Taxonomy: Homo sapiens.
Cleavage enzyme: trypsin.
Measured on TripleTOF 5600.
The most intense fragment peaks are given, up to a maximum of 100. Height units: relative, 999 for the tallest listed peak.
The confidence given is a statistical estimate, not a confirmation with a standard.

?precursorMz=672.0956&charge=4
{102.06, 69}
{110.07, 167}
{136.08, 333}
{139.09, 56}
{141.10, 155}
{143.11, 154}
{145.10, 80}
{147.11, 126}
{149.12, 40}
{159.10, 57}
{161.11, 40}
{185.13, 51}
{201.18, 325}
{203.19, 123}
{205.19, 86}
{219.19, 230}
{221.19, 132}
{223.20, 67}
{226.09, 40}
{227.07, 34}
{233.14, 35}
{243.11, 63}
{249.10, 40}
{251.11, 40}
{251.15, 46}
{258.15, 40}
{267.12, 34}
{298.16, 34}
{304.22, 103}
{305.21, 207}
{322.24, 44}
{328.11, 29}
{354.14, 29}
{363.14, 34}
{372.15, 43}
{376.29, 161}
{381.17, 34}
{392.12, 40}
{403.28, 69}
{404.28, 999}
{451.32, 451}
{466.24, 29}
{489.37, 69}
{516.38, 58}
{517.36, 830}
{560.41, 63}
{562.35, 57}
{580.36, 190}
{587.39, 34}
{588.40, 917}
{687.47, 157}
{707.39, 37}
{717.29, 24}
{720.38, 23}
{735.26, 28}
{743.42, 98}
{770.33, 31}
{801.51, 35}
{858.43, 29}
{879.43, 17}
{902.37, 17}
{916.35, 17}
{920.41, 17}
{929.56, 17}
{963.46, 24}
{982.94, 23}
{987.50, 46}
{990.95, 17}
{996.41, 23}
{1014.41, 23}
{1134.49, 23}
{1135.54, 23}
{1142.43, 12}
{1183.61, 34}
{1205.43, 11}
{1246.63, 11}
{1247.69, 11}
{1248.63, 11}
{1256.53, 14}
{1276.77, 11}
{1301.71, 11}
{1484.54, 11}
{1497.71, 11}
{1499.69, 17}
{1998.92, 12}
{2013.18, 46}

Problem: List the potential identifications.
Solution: (itraq8)-VLAVNQENEHLM(ox)EDYEK(itraq8)
Certainty: 99%

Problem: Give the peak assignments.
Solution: immonium E 102.06, immonium H 110.07, immonium Y 136.08, internal LA 185.13, internal NQ 243.11, internal HL 251.15, internal NQE-H2O 354.14, internal NQE 372.15, a(1) 376.29, b(1) 404.28, y(1) 451.32, a(2) 489.37, b(2) 517.36, a(3) 560.41, y(2)-H2O 562.35, y(2) 580.36, b(3) 588.40, b(4) 687.47, y(3) 743.42, b(5) 801.51, b(6) 929.56, b(14)-NH3++ 963.46, y(5) 987.50, y(13)-H2O++ 990.95, y(7)-CH4SO 1183.61, b(9) 1301.71, y(13) 1998.92

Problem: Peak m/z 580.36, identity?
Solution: Ion y(2) is the peak at m/z 580.36: the last 2 residues (EK), charge 1+.

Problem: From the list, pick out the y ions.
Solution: y1, y2, y3, y5 and y13.

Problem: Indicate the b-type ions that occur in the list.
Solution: b1, b2, b3, b4, b5, b6 and b9.

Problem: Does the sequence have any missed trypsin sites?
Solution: Missed sites: 0.